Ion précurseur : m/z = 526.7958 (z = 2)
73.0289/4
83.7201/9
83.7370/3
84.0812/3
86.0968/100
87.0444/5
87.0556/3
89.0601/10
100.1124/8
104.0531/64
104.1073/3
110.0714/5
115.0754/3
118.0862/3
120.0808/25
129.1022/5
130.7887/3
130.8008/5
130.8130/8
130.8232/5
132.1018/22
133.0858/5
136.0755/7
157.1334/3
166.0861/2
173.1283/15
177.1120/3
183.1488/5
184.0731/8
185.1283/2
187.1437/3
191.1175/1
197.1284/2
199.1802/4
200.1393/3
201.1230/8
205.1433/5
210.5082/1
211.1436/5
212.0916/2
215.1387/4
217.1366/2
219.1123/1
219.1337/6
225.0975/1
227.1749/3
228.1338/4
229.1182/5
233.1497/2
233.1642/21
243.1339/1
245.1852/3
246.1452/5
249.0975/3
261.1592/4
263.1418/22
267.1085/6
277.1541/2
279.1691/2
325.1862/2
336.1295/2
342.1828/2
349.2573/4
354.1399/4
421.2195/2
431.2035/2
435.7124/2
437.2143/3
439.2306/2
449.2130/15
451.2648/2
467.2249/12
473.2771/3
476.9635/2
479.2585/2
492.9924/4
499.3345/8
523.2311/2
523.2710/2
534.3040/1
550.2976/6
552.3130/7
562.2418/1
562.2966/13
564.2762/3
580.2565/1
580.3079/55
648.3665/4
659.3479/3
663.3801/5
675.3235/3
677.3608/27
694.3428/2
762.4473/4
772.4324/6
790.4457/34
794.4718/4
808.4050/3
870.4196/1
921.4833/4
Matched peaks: y1+ +L = 132.1018, y2+ +M = 263.1418, y4+ +PL = 473.2771, b2+ +EH = 267.1085, b3+ +S = 354.1399, b4+ +L = 467.2249, b5+ +L = 580.3079, b6+ +P = 677.3608, b7+ +L = 790.4457, b8+ +M = 921.4833, b2-H2O+ = 249.0975, b3-H2O+ = 336.1295, b4-H2O+ = 449.2130, b5-H2O+ = 562.2966, b6-H2O+ = 659.3479, b7-H2O+ = 772.4324, a4+ = 439.2306, a5+ = 552.3130, a7+ = 762.4473, int SL-CO = 173.1283, int LP-CO = 183.1488, int LL-CO = 199.1802, int SL = 201.1230, int LP = 211.1436, int HS = 225.0975, int LL = 227.1749, int PLM = 342.1828, int HSLL = 451.2648, imm(L/I) = 86.0968, imm(M) = 104.0531, imm(H) = 110.0714
Best match: EHSLLPLML
Probability correct: 99%
Mods: none | Theoretical neutral mass: 1051.5736 Da | Intensity explained: 62% | Cleavages seen: 7 of 8 | Protein: Centrosomal protein of 95 kDa (CEP95, Q96GE4) | Protein positions: 562-570 | Organism: Homo sapiens | Stretches of unproven order: E1-H2

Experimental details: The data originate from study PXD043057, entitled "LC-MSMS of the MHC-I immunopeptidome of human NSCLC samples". The sample was obtained from Homo sapiens. Recorded for this sample: material: lung tumor tissue; clinical group: non-small cell lung carcinoma; extract: MHC class I immunoprecipitation (W6/32), eluted peptides. Was there a digestion step? No, the peptides were measured without protease treatment. Instrument | orbitrap.